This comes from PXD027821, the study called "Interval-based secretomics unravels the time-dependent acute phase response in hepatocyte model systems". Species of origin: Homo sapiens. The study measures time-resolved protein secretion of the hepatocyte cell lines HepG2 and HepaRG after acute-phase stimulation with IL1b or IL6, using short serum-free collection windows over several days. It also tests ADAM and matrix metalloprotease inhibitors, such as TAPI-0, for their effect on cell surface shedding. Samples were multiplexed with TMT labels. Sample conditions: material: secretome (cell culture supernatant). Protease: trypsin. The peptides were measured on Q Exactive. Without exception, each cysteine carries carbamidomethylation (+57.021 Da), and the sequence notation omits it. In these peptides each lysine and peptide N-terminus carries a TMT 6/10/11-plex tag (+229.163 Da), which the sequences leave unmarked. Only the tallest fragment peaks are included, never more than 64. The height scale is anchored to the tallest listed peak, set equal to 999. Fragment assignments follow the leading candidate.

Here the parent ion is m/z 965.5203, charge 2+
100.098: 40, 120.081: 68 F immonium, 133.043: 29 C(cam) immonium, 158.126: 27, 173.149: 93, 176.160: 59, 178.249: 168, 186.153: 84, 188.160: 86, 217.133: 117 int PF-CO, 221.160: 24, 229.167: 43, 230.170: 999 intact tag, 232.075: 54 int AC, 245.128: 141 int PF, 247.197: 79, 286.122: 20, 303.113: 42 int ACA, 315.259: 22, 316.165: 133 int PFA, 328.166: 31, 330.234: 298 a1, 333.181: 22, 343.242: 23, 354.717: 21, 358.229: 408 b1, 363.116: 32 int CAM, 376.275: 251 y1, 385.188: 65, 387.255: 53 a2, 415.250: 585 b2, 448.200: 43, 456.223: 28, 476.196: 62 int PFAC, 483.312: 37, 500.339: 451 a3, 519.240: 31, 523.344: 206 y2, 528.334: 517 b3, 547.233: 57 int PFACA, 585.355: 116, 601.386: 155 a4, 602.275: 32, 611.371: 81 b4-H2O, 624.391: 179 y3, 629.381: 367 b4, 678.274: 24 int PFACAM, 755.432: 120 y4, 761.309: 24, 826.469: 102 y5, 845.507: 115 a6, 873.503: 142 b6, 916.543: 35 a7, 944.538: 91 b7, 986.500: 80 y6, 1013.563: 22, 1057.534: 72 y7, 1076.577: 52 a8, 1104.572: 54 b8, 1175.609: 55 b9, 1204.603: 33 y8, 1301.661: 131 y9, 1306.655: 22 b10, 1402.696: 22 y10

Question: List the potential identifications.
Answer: QGLTPFACAMTFK (prob. 0.99)

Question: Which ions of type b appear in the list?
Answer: b1, b2, b3, b4, b6, b7, b8, b9 and b10.

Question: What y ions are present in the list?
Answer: y1, y2, y3, y4, y5, y6, y7, y8, y9 and y10.

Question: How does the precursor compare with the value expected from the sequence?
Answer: Against the calculated m/z of 965.5202, the error is +0.1 ppm.